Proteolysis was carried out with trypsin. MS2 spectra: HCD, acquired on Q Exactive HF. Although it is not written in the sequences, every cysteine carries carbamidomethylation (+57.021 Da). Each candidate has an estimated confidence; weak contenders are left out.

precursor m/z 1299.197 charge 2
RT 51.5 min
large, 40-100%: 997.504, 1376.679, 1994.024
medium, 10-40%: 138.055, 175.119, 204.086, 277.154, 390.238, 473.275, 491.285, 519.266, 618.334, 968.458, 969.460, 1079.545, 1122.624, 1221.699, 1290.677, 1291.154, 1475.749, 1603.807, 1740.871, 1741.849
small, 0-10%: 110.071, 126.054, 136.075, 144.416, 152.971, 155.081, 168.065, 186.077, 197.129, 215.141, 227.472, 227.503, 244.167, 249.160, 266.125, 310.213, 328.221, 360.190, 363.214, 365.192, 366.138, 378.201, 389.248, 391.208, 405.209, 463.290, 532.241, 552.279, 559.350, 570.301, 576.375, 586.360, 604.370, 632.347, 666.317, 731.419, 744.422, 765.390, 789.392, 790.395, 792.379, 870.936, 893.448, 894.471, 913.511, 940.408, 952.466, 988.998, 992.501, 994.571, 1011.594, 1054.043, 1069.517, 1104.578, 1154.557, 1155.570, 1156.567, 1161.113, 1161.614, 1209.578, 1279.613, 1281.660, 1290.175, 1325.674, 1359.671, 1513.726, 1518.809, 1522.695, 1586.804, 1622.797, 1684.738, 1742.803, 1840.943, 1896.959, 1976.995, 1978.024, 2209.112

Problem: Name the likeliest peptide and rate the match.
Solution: IYITLPGVHQVPAESVQVNFTER (very high, 99%)

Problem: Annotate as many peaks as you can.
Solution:
175.119  y1
405.209  y3
552.279  y4
666.317  y5
765.390  y6
893.448  y7
1079.545  y9
1279.613  y11
1376.679  y12
1475.749  y13
1603.807  y14
1740.871  y15
870.936  y15++
1896.959  y17
1994.024  y18
997.504  y18++
1054.043  y19++
1104.578  y20++
1161.113  y21++
277.154  b2
390.238  b3
491.285  b4
604.370  b5
994.571  b9
1122.624  b10
1221.699  b11
1976.995  y18-NH3
988.998  y18-NH3++
473.275  b4-H2O
586.360  b5-H2O
249.160  a2
463.290  a4
576.375  a5
1290.175  prec-H2O++
1290.677  prec-NH3++
155.081  internal PG
197.129  internal VP
215.141  internal IT
266.125  internal HQ
310.213  internal ITL-H2O
328.221  internal ITL
360.190  internal YIT-H2O
365.192  internal VHQ
378.201  internal YIT
391.208  internal PGVH
519.266  internal PGVHQ
618.334  internal PGVHQV
110.071  immonium H
136.075  immonium Y
1161.614  y21++ isotope

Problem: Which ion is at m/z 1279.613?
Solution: Peak at m/z 1279.613, assigned y11: the last 11 residues (AESVQVNFTER), charge 1+.